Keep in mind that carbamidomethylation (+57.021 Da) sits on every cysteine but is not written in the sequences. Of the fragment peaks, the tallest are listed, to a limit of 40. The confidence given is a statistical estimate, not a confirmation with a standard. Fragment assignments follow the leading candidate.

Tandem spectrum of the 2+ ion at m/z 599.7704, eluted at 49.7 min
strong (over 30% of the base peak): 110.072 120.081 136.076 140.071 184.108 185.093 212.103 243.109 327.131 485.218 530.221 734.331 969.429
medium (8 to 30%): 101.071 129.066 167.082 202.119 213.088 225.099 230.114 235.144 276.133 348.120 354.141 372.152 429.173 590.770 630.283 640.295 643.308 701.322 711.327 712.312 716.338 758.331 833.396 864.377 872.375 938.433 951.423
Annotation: 243.11 [y2 +HS], 372.15 [y3 +E], 429.17 [y4 +G], 530.22 [y5 +T], 643.31 [y6 +L], 758.33 [y7 +D], 872.38 [y8 +N], 969.43 [y9 +P], 485.22 [y9++], 230.11 [b2 +QT], 225.10 [y2-H2O], 354.14 [y3-H2O], 951.42 [y9-H2O], 212.10 [b2-H2O], 213.09 [b2-NH3], 101.07 [a1], 202.12 [a2], 590.77 [parent-H2O++], 327.13 [internal PND], 110.07 [H immonium]
Leading candidate: QTPNDLTGEHS
Estimated probability: 0.99
Mods: none | From protein: RNA cytidine acetyltransferase (NAT10, Q9H0A0) | Observed mass: 1197.526 Da

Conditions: Sampled organism(s): Homo sapiens. Sample conditions: material: cultured cells; method: SILAC triplex (light, medium, heavy), Q Exactive HCD DDA; mixed cell types: embryonic stem cells, embryonic stem cell-derived MSC, bone marrow-derived MSC; extract: chromatin-bound protein fraction; fraction: 1. These are HCD spectra.